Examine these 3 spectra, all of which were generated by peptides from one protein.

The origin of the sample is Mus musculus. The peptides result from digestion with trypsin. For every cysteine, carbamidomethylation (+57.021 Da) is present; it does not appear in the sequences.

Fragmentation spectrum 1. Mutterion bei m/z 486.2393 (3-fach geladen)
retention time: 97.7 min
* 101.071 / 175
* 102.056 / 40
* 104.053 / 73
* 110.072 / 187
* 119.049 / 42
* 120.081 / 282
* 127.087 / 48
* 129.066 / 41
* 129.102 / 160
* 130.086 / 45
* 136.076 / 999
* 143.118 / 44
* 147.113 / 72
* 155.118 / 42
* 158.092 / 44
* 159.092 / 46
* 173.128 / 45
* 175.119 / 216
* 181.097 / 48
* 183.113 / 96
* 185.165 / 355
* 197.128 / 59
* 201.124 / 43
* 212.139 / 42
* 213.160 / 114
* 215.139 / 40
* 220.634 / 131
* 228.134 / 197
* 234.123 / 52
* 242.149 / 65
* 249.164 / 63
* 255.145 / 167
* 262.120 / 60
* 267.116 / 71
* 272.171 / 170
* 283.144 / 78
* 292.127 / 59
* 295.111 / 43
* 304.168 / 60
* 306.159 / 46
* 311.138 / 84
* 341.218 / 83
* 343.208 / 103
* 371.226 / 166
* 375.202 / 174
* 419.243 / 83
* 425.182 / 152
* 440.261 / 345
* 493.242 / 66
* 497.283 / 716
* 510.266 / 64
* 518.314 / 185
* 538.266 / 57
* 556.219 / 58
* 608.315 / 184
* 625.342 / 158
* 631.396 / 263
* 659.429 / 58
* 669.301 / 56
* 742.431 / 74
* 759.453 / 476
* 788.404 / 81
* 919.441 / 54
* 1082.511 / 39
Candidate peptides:
1. INFYMYQGPAPR - 0.99
Fragment matches: 101.071 is immonium Q, 104.053 is immonium M, 120.081 is immonium F, 136.076 is immonium Y, 158.092 is y1-NH3, 175.119 is y1, 220.634 is y4^2+, 228.134 is b2, 234.123 is NF-CO internal, 255.145 is y2-NH3, 262.120 is NF internal, 267.116 is YM-CO internal, 272.171 is y2, 283.144 is FY-CO internal, 292.127 is YQ internal, 295.111 is YM internal, 311.138 is FY internal, 343.208 is y3, 375.202 is b3, 425.182 is NFY internal, 440.261 is y4, 497.283 is y5, 538.266 is b4, 556.219 is NFYM internal, 608.315 is y6-NH3, 625.342 is y6, 669.301 is b5, 788.404 is y7, 919.441 is y8, 1082.511 is y9

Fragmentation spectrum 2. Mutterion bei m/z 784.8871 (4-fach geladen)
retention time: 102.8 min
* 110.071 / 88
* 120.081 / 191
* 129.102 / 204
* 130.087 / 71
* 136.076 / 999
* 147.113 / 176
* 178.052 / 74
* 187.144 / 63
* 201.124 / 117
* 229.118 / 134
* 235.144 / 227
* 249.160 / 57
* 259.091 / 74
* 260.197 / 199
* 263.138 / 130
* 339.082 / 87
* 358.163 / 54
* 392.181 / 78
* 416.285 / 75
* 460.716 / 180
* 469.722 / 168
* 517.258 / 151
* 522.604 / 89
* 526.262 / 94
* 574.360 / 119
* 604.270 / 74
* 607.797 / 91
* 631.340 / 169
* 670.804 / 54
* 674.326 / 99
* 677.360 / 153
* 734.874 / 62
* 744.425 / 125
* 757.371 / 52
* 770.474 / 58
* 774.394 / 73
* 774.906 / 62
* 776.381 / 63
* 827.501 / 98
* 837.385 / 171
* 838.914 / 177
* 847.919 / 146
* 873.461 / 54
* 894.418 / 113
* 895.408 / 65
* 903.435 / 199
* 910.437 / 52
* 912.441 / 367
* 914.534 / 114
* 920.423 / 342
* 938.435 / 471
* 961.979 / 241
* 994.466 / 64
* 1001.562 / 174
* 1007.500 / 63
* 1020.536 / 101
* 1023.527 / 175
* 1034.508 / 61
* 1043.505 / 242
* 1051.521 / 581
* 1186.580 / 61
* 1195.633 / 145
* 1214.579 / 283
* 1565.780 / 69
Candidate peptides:
1. ADRPSFYTIYVEEPDSAGHSSGPVSAGVIK - 0.99
Fragment matches: 110.071 is immonium H, 120.081 is immonium F, 129.102 is y1-H2O, 130.087 is y1-NH3, 136.076 is immonium Y, 147.113 is y1, 201.124 is VE-CO internal, 229.118 is VE internal, 235.144 is YV-CO internal, 259.091 is EE internal, 260.197 is y2, 263.138 is YV internal, 358.163 is VEE internal, 392.181 is YVE internal, 416.285 is y4, 460.716 is b8-H2O^2+, 469.722 is b8^2+, 517.258 is b9-H2O^2+, 522.604 is y17^3+, 526.262 is b9^2+, 574.360 is y6, 607.797 is b10^2+, 674.326 is b6, 677.360 is y15^2+, 734.874 is y16^2+, 770.474 is y8, 774.394 is y17-H2O^2+, 827.501 is y9, 837.385 is b7, 838.914 is y18-H2O^2+, 847.919 is y18^2+, 903.435 is y19-H2O^2+, 910.437 is a8, 912.441 is y19^2+, 914.534 is y10, 920.423 is b8-H2O, 938.435 is b8, 961.979 is y20^2+, 1001.562 is y11, 1023.527 is a9, 1034.508 is b9-NH3, 1043.505 is y21^2+, 1051.521 is b9, 1195.633 is y13, 1214.579 is b10, 1565.780 is y17

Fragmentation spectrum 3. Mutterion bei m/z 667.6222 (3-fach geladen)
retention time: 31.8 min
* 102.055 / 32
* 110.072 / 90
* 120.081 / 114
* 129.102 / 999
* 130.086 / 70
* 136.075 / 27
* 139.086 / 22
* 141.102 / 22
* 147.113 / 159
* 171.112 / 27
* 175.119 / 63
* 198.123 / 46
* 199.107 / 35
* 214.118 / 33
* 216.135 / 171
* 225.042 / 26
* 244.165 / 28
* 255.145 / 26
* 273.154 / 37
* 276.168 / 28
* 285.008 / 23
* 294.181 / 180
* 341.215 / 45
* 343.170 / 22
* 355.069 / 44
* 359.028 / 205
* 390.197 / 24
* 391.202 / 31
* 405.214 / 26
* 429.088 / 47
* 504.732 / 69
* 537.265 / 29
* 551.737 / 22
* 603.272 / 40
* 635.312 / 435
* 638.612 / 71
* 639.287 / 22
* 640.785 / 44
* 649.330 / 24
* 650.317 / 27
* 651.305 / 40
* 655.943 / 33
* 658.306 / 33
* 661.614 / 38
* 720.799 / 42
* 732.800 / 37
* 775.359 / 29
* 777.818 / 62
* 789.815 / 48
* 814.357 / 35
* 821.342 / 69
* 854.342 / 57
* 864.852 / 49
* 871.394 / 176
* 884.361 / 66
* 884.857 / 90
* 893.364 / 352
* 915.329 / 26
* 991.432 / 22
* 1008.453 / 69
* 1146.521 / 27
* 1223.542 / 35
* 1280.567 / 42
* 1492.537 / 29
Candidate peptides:
1. SKGSSNCGGGTHGYNNEFK - 0.99
Fragment matches: 102.055 is immonium E, 110.072 is immonium H, 120.081 is immonium F, 129.102 is y1-H2O, 130.086 is y1-NH3, 136.075 is immonium Y, 147.113 is y1, 198.123 is b2-H2O, 199.107 is b2-NH3, 216.135 is b2, 255.145 is b3-H2O, 273.154 is b3, 276.168 is y2-H2O, 294.181 is y2, 405.214 is y3-H2O, 504.732 is y8^2+, 537.265 is y4, 603.272 is y11-H2O^2+, 638.612 is y18^3+, 640.785 is y12^2+, 651.305 is y5, 661.614 is prec-H2O^3+, 720.799 is y13^2+, 732.800 is b15^2+, 777.818 is y14^2+, 789.815 is b16^2+, 821.342 is y15^2+, 854.342 is b17^2+, 864.852 is y16^2+, 871.394 is y7, 884.361 is y17-H2O^2+, 884.857 is y17-NH3^2+, 893.364 is y17^2+, 991.432 is y8-NH3, 1008.453 is y8, 1223.542 is y11, 1280.567 is y12

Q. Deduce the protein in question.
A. Ectonucleotide pyrophosphatase/phosphodiesterase family member 3 (Enpp3, Q6DYE8).

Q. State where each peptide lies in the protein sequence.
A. ADRPSFYTIYVEEPDSAGHSSGPVSAGVIK (311-340), INFYMYQGPAPR (393-404), SKGSSNCGGGTHGYNNEFK (471-489).

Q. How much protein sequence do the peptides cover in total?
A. 61 of its 874 residues (7%).